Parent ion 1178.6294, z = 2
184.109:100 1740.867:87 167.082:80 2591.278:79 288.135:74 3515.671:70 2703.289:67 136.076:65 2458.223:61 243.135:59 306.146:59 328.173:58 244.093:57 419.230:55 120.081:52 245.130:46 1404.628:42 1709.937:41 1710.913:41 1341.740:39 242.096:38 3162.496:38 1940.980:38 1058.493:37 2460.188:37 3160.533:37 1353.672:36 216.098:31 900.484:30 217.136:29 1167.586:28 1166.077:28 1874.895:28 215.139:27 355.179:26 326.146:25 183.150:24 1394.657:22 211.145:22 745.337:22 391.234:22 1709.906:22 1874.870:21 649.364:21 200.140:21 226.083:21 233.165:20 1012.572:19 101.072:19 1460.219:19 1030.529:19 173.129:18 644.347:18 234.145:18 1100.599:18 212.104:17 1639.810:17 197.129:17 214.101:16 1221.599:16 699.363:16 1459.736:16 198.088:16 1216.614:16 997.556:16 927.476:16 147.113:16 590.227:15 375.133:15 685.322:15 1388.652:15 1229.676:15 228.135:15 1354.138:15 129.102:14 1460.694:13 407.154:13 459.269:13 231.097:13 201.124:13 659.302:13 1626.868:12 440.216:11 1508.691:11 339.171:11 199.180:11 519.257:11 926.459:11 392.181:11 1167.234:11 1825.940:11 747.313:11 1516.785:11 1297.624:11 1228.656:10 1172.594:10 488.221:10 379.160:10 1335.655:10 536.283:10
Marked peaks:
459.269: y5
644.347: y7
900.484: y9
1100.599: y11
1228.656: y12
1341.740: y13
1709.906: y17
306.146: b3
419.230: b4
288.135: b3-H2O
391.234: a4
101.072: imm Q
120.081: imm F
1710.913: y17 13C
Proposed peptide: GTFIIDPDGVIQTVE[Methyl]INAGGIGR - 0.40

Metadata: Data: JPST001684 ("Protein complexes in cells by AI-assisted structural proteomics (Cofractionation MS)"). The sample was sourced from Bacillus subtilis subsp. subtilis str. 168. Conditions of this sample: strain: 168. Protein cleavage by trypsin. The experiment used Q Exactive as its mass spectrometer.